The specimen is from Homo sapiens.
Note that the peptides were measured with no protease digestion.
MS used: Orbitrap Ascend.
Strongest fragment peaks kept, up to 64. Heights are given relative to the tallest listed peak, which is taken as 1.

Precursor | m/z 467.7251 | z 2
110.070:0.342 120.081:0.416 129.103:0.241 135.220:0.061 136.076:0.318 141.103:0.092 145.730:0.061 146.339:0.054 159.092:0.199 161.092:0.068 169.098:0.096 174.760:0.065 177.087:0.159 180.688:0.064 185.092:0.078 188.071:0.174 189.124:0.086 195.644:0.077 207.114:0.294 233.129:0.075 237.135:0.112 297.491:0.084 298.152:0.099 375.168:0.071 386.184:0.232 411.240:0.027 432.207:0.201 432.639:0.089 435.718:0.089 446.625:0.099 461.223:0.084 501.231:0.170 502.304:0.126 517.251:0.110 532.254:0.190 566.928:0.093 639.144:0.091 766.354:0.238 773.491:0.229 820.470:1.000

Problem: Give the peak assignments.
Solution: 161.092: y2 +AA, 298.152: y3 +H, 532.254: y5 +SF, 766.354: y7 +SF, 432.207: y8^2+ +P, 169.098: b2 +AP, 141.103: a2, 110.070: immonium H, 120.081: immonium F

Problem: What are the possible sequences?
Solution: APSFSFHAA
Confidence in the match: confident, 99%

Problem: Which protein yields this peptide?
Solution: Dual specificity tyrosine-phosphorylation-regulated kinase 1A (DYRK1A, Q13627), residues 18 to 26.

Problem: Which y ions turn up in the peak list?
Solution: y2, y3, y5, y7 and y8.